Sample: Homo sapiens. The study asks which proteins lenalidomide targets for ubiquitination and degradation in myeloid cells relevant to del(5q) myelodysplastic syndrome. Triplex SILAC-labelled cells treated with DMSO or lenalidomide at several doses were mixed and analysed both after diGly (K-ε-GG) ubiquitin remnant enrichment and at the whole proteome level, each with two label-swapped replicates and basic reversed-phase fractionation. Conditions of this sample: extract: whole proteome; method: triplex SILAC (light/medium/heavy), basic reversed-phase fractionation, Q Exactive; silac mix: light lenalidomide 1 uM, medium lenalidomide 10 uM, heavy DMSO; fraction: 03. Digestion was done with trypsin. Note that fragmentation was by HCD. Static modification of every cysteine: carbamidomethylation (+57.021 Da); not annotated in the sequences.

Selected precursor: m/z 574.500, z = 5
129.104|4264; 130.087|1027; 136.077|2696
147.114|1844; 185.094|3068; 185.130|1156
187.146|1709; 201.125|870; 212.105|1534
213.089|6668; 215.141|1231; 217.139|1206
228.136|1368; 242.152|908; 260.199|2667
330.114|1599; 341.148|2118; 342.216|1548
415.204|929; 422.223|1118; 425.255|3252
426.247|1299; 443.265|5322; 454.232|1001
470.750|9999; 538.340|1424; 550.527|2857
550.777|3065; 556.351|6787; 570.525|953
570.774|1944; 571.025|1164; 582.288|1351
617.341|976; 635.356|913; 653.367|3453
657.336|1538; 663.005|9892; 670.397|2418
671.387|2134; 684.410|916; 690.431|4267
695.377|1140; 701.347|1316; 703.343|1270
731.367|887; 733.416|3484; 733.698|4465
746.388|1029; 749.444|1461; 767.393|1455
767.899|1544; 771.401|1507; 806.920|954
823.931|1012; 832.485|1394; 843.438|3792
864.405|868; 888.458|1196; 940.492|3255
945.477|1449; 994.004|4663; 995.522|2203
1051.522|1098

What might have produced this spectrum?
KNVTLNPDPNEIKSYCYVSKEELK (confidence 0.99)

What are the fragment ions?
129.104	y1-H2O+
130.087	y1-NH3+
136.077	imm Y
147.114	y1+
185.094	internal PD-CO
187.146	internal TL-CO
201.125	internal VT
212.105	internal NP
213.089	internal PD
215.141	internal TL
228.136	internal LN
260.199	y2+
341.148	internal PNE
342.216	b3+
425.255	b4-H2O+
443.265	b4+
454.232	internal PNEI
538.340	b5-H2O+
556.351	b5+
653.367	b6-NH3+
663.005	y16+++
670.397	b6+
701.347	y17+++
703.343	y11++
733.416	y6+
733.698	y18+++
749.444	b7-H2O+
767.393	y12++
767.899	y12++ 13C
823.931	y13++
832.485	y7+
888.458	y14++
945.477	y15++
994.004	y16++
1051.522	y17++

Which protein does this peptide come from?
Isopentenyl-diphosphate Delta-isomerase 1 (IDI1, Q13907), residues 157 to 180.